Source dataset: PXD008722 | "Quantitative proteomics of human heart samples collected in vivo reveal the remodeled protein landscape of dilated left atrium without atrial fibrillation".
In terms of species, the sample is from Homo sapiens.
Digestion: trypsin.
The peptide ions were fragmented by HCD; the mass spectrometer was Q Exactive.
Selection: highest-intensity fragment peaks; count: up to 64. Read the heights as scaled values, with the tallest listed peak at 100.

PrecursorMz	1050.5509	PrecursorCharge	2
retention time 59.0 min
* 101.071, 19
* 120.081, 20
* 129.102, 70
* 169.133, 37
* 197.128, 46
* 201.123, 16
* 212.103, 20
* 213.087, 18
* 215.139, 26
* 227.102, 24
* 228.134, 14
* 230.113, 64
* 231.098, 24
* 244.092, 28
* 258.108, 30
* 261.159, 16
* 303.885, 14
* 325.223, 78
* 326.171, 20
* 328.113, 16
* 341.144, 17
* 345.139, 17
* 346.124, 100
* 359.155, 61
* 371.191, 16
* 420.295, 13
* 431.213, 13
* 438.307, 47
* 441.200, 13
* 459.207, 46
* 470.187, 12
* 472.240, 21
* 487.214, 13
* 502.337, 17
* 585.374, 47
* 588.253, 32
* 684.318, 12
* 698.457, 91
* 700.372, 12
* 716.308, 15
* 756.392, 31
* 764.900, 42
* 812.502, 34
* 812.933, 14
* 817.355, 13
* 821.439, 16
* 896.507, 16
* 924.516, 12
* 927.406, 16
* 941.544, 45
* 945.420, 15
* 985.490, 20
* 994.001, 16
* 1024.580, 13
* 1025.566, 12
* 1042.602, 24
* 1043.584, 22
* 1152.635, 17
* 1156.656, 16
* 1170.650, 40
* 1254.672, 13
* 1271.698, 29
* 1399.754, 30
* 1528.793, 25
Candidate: ELSEQ[Deamidated]IQRALQLEEERK, possible, 55%
Measured neutral mass: 2099.087 Da
Ions assigned: 1271.70: y_10; 1399.75: y_11; 700.37: y_11(2+); 821.44: y_13(2+); 459.21: b_4; 588.25: b_5; 985.49: b_8; 129.10: y_1-H2O; 1254.67: y_10-NH3; 812.93: y_13-NH3(2+); 441.20: b_4-H2O; 215.14: a_2; 431.21: a_4; 101.07: immonium Q